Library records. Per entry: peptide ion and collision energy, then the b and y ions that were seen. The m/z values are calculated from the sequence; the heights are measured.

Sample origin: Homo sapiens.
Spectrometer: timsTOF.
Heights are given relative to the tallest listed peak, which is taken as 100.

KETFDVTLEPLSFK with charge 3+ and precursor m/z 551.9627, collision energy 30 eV
peak 294.181 8 (y2+)
peak 296.179 13 (y5++)
peak 381.213 21 (y3+)
peak 411.206 12 (b7++)
peak 417.242 11 (y7++)
peak 494.297 21 (y4+)
peak 506.261 6 (b4+)
peak 591.350 100 (y5+)
peak 621.288 58 (b5+)
peak 648.348 9 (y11++)
peak 720.356 17 (b6+)
peak 720.393 44 (y6+)
peak 821.404 20 (b7+)
peak 833.477 30 (y7+)
peak 934.488 7 (b8+)
peak 934.524 6 (y8+)
peak 1033.593 5 (y9+)
peak 1063.531 13 (b9+)

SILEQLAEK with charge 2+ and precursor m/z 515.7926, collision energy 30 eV
peak 276.155 7 (y2+)
peak 314.207 24 (b3+)
peak 347.193 14 (y3+)
peak 460.277 21 (y4+)
peak 571.309 7 (b5+)
peak 588.335 22 (y5+)
peak 684.393 11 (b6+)
peak 717.378 94 (y6+)
peak 755.430 14 (b7+)
peak 830.462 100 (y7+)
peak 943.546 13 (y8+)

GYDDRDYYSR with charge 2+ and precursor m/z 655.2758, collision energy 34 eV
peak 221.092 72 (b2+)
peak 262.151 48 (y2+)
peak 336.119 63 (b3+)
peak 425.214 30 (y3+)
peak 451.146 62 (b4+)
peak 588.278 100 (y4+)
peak 607.247 52 (b5+)
peak 703.305 70 (y5+)
peak 722.274 46 (b6+)
peak 859.406 25 (y6+)
peak 885.337 29 (b7+)
peak 1048.401 28 (b8+)
peak 1089.460 38 (y8+)
peak 1135.433 23 (b9+)

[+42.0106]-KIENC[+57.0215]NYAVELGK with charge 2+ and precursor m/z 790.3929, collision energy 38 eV
peak 284.197 69 (b2+)
peak 317.218 67 (y3+)
peak 413.239 46 (b3+)
peak 446.261 64 (y4+)
peak 527.282 20 (b4+)
peak 545.329 83 (y5+)
peak 616.366 46 (y6+)
peak 687.313 52 (b5+)
peak 779.430 49 (y7+)
peak 801.356 38 (b6+)
peak 893.473 53 (y8+)
peak 964.419 47 (b7+)
peak 1035.456 100 (b8+)
peak 1053.503 41 (y9+)
peak 1134.525 71 (b9+)
peak 1167.546 28 (y10+)
peak 1263.567 29 (b10+)
peak 1296.589 32 (y11+)
peak 1376.651 47 (b11+)
peak 1433.673 37 (b12+)

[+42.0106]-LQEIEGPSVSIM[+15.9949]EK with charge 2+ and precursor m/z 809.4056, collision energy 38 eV
peak 526.287 42 (b4+)
peak 536.275 72 (y4+)
peak 655.330 34 (b5+)
peak 722.375 64 (y6+)
peak 809.404 95 (b7+)
peak 809.407 100 (y7+)

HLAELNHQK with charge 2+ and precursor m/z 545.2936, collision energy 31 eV
peak 251.150 47 (b2+)
peak 322.187 40 (b3+)
peak 412.230 50 (y3+)
peak 451.230 29 (b4+)
peak 526.273 57 (y4+)
peak 564.314 75 (b5+)
peak 639.357 25 (y5+)
peak 678.357 71 (b6+)
peak 768.400 49 (y6+)
peak 815.416 55 (b7+)
peak 839.437 100 (y7+)
peak 943.474 40 (b8+)
peak 952.521 33 (y8+)

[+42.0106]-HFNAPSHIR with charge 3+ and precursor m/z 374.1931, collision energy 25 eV
peak 288.203 41 (y2+)
peak 305.177 55 (y5++)
peak 327.145 28 (b2+)
peak 425.262 36 (y3+)
peak 441.188 100 (b3+)
peak 512.225 36 (b4+)
peak 512.294 85 (y4+)
peak 609.347 80 (y5+)
peak 680.384 28 (y6+)
peak 696.310 40 (b6+)
peak 794.427 26 (y7+)

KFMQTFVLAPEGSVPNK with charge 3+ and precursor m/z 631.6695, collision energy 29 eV
peak 276.171 48 (b2+)
peak 358.208 53 (y3+)
peak 407.211 81 (b3+)
peak 414.217 82 (y8++)
peak 441.731 51 (b7++)
peak 449.735 100 (y9++)
peak 506.277 55 (y10++)
peak 535.270 76 (b4+)
peak 544.309 69 (y5+)
peak 601.330 74 (y6+)
peak 636.317 80 (b5+)
peak 730.373 41 (y7+)
peak 783.386 48 (b6+)
peak 827.426 83 (y8+)
peak 882.454 42 (b7+)
peak 898.463 41 (y9+)
peak 995.538 41 (b8+)
peak 1066.575 41 (b9+)